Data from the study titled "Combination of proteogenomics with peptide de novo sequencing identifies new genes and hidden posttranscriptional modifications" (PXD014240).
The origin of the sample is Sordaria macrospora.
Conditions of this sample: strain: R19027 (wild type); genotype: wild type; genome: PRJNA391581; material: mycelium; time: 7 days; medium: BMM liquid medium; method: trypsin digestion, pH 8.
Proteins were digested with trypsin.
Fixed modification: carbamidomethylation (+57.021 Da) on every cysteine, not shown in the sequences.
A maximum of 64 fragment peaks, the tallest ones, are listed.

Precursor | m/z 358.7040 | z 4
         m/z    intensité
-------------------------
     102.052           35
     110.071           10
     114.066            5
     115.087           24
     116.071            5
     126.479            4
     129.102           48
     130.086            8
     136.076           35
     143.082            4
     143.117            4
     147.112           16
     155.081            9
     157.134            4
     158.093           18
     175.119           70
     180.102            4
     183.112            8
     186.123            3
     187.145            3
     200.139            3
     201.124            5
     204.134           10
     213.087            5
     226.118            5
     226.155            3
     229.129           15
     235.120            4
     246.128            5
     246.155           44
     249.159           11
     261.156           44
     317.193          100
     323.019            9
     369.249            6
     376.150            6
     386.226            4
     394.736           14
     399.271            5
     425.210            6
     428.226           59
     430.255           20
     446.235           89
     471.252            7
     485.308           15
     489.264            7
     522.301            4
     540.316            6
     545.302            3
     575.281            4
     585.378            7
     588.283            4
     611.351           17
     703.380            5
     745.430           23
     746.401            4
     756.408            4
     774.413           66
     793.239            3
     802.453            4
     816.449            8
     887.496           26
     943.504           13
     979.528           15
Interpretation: KAKPDYLAVEAAR
Probability: 0.99
Modified residues: none
Monoisotopic mass: 1430.7882 Da
Backbone bonds with an ion: 9 of 12
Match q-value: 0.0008
Protein: Peptidase M20 dimerisation domain-containing protein (SMACR_08404, A0A8S8ZI54)
Protein positions: 380-392
Protein's organism: Sordaria macrospora
Observed mass: 1430.787 Da
Fragment annotation: [(175.12, "y1 +R"), (246.16, "y2 +A"), (317.19, "y3 +A"), (446.24, "y4 +E"), (545.30, "y5 +V"), (200.14, "b2 +KA"), (540.32, "b5 +KPD"), (703.38, "b6 +Y"), (816.45, "b7 +L"), (887.50, "b8 +A"), (158.09, "y1-17"), (229.13, "y2-17"), (428.23, "y4-18"), (183.11, "b2-17"), (522.30, "b5-18"), (115.09, "internal-AA-28"), (143.08, "internal-AA"), (213.09, "internal-PD"), (226.16, "internal-KP"), (376.15, "internal-PDY"), (136.08, "imm Y")]